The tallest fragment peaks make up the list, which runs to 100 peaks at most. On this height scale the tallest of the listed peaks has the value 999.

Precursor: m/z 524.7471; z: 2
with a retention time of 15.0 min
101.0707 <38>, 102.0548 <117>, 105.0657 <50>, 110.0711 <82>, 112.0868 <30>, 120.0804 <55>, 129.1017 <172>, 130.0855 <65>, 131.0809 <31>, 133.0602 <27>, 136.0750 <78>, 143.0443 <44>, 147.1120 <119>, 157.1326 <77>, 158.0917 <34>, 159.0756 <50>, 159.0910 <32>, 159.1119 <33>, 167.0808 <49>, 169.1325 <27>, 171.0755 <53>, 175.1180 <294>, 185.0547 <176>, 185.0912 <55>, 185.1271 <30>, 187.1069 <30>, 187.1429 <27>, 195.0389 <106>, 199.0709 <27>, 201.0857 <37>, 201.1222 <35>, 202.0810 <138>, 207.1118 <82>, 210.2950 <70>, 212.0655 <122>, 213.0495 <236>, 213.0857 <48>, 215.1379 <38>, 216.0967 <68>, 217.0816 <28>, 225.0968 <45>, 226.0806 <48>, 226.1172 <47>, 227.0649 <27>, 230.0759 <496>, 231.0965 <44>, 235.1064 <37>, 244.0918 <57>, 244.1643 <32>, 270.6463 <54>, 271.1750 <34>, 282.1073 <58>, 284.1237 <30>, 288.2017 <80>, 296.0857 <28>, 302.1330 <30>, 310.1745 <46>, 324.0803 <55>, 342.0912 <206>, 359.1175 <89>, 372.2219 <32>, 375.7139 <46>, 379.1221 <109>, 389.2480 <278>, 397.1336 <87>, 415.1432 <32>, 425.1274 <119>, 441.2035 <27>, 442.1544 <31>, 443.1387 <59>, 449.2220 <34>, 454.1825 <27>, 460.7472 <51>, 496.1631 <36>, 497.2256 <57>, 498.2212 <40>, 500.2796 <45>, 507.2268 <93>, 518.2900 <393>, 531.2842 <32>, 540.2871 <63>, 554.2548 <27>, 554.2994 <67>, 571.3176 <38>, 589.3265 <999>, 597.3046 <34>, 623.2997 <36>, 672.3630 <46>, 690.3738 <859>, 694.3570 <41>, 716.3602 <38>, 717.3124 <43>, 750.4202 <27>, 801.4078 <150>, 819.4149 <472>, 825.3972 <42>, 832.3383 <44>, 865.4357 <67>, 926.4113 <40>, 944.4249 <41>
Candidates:
1. DNETAETIR: near certain
Theoretical neutral mass: 1047.4833 Da
Mass error: -3.4 ppm
Intensity explained: 62%
Cleavages seen: 7 of 8
From protein: Stress-70 protein, mitochondrial-like (LOC116296580, A0A6P8HYV7)
Protein positions: 566-574
Measured neutral mass: 1047.480 Da
Annotated peaks:
175.1180,y1
288.2017,y2
389.2480,y3
518.2900,y4
589.3265,y5
690.3738,y6
819.4149,y7
230.0759,b2
359.1175,b3
158.0917,y1-NH3
271.1750,y2-NH3
372.2219,y3-NH3
500.2796,y4-H2O
571.3176,y5-H2O
672.3630,y6-H2O
801.4078,y7-H2O
212.0655,b2-H2O
213.0495,b2-NH3
342.0912,b3-NH3
442.1544,b4-H2O
443.1387,b4-NH3
202.0810,a2
187.1429,TI-CO internal
201.0857,AE internal
213.0857,ET-H2O internal
215.1379,TI internal
216.0967,NE-CO internal
226.0806,NE-H2O internal
231.0965,ET internal
244.0918,NE internal
284.1237,ETA-H2O internal
302.1330,ETA internal
102.0548,immonium E
112.0868,immonium R-NH3

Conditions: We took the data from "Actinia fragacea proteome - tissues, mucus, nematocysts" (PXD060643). This sample is of Actinia fragacea origin. The sample: extract: SDT buffer protein extract, trypsin digest. Proteins were digested with trypsin. Instrument = Q Exactive HF; fragmentation = HCD.